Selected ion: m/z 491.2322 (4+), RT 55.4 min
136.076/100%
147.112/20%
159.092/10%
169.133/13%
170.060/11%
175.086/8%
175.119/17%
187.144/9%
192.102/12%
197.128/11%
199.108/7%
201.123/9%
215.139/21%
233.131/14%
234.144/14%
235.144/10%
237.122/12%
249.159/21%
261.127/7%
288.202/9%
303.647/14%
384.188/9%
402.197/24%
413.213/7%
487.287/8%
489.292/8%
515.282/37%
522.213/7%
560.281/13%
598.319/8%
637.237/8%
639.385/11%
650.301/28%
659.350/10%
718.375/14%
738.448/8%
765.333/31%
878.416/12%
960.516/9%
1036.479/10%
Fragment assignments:
m/z 136.076: imm(Y)
m/z 147.112: y1
m/z 159.092: imm(W)
m/z 187.144: internal TL-28
m/z 197.128: internal TL-18
m/z 215.139: internal TL
m/z 233.131: internal IM[Oxidation]-28
m/z 261.127: internal IM[Oxidation]
m/z 384.188: b4-18
m/z 402.197: b4
m/z 487.287: a5
m/z 515.282: b5
m/z 598.319: b6-64
m/z 650.301: y4
m/z 765.333: y5
m/z 878.416: y6
m/z 1036.479: y8
Candidate: KGTDIM[Oxidation]YTGTLDC[Carbamidomethyl]WR[Deamidated]K (uncertain, 40%)

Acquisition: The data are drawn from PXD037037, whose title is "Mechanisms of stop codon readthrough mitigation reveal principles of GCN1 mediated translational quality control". Species listed for the study: Caenorhabditis elegans and Homo sapiens. Proteins were digested with trypsin. Run on Q Exactive HF, fragmented with HCD.